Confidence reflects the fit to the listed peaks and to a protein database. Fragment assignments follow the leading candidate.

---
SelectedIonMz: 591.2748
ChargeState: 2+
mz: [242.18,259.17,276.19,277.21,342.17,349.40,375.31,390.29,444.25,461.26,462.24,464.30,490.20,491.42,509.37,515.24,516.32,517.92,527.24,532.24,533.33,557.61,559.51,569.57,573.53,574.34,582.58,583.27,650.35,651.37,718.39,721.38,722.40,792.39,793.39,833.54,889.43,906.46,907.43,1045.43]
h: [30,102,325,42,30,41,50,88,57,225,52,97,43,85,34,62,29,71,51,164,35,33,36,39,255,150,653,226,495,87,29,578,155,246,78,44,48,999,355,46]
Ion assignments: y9 (906.46), parent-H2O^2+ (582.58), y7 (721.38), y6 (650.35), y9 M+1 (907.43), b2 (276.19), y8 (792.39), b4 (461.26), b5 (532.24), y7 M+1 (722.40), b2-NH3 (259.17), y4 (464.30), b3 (390.29), y6 M+1 (651.37), y8 M+1 (793.39), y10^2+ (517.92), b5-NH3 (515.24), b4-NH3 (444.25), b4 M+1 (462.24), y9-NH3 (889.43), y3 (349.40), b5 M+1 (533.33), b7 (718.39)
Best match: FQNAAGEDTTK [0.99]
Formula: C49H76N14O20; Precursor mass error: -0.8 ppm; Share of listed intensity explained: 80%; Cleavages seen: 7 of 10; Order taken from the database: G6-E7, T9-K11

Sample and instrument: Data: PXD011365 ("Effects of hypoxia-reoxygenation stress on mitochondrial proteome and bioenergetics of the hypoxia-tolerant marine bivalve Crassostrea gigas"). Source species: Magallana gigas. Experimental condition: material: gill mitochondria; extract: phosphoprotein-enriched mitochondrial proteins. The protease here was trypsin. Low-resolution MS/MS; allow 0.5 m/z on fragment masses.